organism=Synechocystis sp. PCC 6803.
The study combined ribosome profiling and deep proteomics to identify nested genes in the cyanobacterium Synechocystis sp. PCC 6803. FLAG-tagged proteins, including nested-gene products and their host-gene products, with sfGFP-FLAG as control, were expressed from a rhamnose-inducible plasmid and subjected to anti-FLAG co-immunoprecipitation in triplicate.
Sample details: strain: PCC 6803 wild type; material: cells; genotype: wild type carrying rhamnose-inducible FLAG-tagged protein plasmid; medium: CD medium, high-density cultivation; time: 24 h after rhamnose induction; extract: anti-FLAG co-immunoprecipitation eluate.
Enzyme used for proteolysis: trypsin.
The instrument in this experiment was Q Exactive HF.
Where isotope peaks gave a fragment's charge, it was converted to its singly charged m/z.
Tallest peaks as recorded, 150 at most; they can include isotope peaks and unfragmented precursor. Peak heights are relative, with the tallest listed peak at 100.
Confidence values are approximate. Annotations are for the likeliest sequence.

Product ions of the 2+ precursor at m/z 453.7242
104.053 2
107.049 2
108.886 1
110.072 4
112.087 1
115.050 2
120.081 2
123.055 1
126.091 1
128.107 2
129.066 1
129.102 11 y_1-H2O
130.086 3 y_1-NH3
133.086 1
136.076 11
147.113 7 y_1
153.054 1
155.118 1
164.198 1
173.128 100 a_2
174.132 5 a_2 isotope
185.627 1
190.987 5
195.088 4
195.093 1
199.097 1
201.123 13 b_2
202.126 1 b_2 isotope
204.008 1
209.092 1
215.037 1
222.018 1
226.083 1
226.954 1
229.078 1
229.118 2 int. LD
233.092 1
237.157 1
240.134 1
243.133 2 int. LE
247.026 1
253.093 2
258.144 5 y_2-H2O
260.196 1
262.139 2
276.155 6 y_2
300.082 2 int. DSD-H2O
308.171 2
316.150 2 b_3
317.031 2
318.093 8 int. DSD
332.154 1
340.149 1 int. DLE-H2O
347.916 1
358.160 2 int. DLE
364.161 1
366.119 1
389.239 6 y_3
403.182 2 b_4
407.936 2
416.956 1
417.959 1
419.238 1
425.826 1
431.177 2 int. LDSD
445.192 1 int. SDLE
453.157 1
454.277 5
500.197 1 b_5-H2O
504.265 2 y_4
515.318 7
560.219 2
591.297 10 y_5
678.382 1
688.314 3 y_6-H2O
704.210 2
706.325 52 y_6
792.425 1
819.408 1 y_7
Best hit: SLDSDLEK
P(correct): 99%
Molecular formula: C37H63N9O17; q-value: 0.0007; Taxon: Synechocystis sp.; Order not fixed by the main ion series: none